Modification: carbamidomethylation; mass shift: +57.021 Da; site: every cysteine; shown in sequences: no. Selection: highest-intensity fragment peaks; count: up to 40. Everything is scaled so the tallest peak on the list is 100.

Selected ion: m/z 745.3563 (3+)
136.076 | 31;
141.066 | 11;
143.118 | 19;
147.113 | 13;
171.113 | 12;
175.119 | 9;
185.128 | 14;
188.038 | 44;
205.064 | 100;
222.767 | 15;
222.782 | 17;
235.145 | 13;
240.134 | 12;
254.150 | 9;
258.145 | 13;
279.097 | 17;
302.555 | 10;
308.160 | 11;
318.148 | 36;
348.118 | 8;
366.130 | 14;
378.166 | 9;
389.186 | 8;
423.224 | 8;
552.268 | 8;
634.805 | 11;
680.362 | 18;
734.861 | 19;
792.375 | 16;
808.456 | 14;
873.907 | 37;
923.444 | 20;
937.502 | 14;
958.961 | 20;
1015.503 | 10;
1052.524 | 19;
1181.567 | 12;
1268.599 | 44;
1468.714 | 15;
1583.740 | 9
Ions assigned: 147.113 y1 +K, 423.224 y3 +FE, 552.268 y4 +E, 680.362 y5 +K, 808.456 y6 +K, 937.502 y7 +E, 1052.524 y8 +D, 1181.567 y9 +E, 1268.599 y10 +S, 634.805 y10^2+, 1468.714 y12 +SL, 734.861 y12^2+, 1583.740 y13 +N[Deamidated], 792.375 y13^2+, 873.907 y14^2+ +Y, 923.444 y15^2+ +V, 958.961 y16^2+ +A, 1015.503 y17^2+ +L, 205.064 b2 +GM[Oxidation], 318.148 b3 +L, 389.186 b4 +A, 258.145 y2-H2O, 141.066 b2-CH4SO, 254.150 b3-CH4SO, 143.118 int. AV-CO, 171.113 int. AV, 185.128 int. LA, 279.097 int. YN[Deamidated], 348.118 int. YN[Deamidated]S-H2O, 366.130 int. YN[Deamidated]S, 378.166 int. VYN[Deamidated], 136.076 immonium Y
Possible sequences: {"GM[Oxidation]LAVYN[Deamidated]SLSEDEKKEFEK": 0.99}
Modified residues: oxidation on M2 and deamidation on N7; Calculated mass: 2233.0460 Da; Mass error: +0.5 ppm; Backbone bonds with an ion: 15 of 18; Protein: Ketol-acid reductoisomerase (KK1_024673, A0A151SEY7); Location: 352-370; Protein's organism: Cajanus cajan; Neutral mass: 2233.047 Da; Stretches of unproven order: G1-M2, S8-L9, F17-E18

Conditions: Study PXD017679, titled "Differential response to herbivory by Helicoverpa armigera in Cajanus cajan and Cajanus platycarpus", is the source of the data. Organism(s): Cajanus cajan. Experimental condition: material: leaf. Proteins were digested with trypsin. What were the spectra measured on? Q Exactive HF.